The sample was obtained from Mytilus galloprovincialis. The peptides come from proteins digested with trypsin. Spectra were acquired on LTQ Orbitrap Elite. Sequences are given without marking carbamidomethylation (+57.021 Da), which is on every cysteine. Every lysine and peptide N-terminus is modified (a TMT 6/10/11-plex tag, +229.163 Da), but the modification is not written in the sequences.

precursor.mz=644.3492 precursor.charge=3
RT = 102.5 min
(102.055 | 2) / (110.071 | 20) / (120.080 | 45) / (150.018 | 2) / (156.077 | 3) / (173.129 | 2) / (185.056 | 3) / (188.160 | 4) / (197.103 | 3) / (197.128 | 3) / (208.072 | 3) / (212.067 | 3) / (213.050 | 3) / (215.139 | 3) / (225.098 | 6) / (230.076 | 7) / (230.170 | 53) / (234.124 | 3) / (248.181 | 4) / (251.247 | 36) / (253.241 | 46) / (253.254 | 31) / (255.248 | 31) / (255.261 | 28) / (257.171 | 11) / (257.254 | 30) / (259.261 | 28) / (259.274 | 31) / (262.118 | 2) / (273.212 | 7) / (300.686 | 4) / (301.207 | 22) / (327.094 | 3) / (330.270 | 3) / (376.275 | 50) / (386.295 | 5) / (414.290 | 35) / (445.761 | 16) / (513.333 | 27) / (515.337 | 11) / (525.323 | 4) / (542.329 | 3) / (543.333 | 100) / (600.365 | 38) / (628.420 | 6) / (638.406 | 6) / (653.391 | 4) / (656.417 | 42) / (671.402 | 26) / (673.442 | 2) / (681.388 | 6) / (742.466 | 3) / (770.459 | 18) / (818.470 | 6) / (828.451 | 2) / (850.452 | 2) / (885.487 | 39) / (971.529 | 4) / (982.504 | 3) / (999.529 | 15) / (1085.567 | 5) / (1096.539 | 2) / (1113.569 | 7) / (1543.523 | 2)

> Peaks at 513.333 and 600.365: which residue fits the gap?
The separation is 87.032, consistent with serine (S) at residue mass 87.032.

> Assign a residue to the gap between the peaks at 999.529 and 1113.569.
The peaks are 114.040 apart, matching asparagine (N) with residue mass 114.043.

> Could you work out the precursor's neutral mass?
Computed: 1930.026 Da. Method: (m/z − 1.00728) × 3.

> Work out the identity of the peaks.
543.333 b3
230.170 intact tag
376.275 y1
120.080 immonium F
656.417 b4
885.487 b6
600.365 y3
414.290 b2
513.333 y2
671.402 y4
301.207 b1
110.071 immonium H
770.459 b5
999.529 b7
515.337 a3
257.171 y2++
1113.569 b8
273.212 a1
230.076 internal ND
628.420 a4
818.470 y5
225.098 internal SH
638.406 b4-H2O
386.295 a2
300.686 y3++
971.529 a7
525.323 b3-H2O
653.391 y4-H2O
982.504 b7-NH3
197.103 internal SH-CO
234.124 internal NF-CO
742.466 a5
262.118 internal NF
1096.539 b8-NH3
102.055 immonium E

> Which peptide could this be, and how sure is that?
ALELNDNNFASHK (99%)

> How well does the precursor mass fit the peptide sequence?
Referenced to the computed m/z of 644.3511, the error is -2.9 ppm.

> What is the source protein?
Regulator of microtubule dynamics protein 1 (MGAL_10B019726, A0A8B6DZL5), residues 140 to 152 (other genes whose proteins hold it: 1).

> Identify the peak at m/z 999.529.
The m/z 999.529 peak is b7, meaning the first 7 residues (ALELNDN), charge 1+.

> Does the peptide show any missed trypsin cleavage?
There are none.